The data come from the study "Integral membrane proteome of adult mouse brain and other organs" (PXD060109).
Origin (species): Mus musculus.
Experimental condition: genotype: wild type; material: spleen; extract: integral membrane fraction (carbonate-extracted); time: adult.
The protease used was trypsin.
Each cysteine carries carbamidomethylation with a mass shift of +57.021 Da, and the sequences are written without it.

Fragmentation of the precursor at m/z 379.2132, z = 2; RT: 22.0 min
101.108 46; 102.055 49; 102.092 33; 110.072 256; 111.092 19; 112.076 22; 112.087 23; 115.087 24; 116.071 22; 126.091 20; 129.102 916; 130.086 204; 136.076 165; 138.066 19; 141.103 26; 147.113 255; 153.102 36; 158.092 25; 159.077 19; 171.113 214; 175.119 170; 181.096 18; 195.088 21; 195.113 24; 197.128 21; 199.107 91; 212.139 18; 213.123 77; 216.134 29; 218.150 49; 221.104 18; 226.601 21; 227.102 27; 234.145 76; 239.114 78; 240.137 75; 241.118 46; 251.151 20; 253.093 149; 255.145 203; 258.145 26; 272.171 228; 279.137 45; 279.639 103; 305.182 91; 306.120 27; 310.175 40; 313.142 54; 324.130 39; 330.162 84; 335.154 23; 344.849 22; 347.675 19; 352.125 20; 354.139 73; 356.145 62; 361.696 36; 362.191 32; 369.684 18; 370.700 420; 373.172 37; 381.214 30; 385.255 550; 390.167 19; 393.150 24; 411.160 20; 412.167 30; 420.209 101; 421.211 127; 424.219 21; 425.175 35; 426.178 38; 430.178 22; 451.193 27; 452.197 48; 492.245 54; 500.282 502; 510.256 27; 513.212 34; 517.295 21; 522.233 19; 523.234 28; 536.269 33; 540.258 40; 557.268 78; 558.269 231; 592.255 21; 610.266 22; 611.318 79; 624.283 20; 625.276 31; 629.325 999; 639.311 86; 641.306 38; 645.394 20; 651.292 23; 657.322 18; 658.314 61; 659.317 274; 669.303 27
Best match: GISS[+27.9949]LPR, probable
Modifications: formylation on S4 | Elemental formula: C32H56N10O11 | Calculated mass: 756.4130 Da | Precursor mass error: -1.5 ppm | Explained intensity: 28% | Bonds covered: 5 of 6 | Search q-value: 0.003 | Source protein: LIM domain only 7 (Lmo7, A0AAQ4VMW3) | Protein's organism: Mus musculus | Precursor neutral mass: 756.412 Da
Peak identities:
112.087  R-NH3 immonium
153.102  b2-H2O
158.092  y1-NH3
171.113  b2
175.119  y1
240.137  b3-H2O
255.145  y2-NH3
258.145  b3
272.171  y2
370.700  prec-NH3^2
373.172  b4
385.255  y3
500.282  y4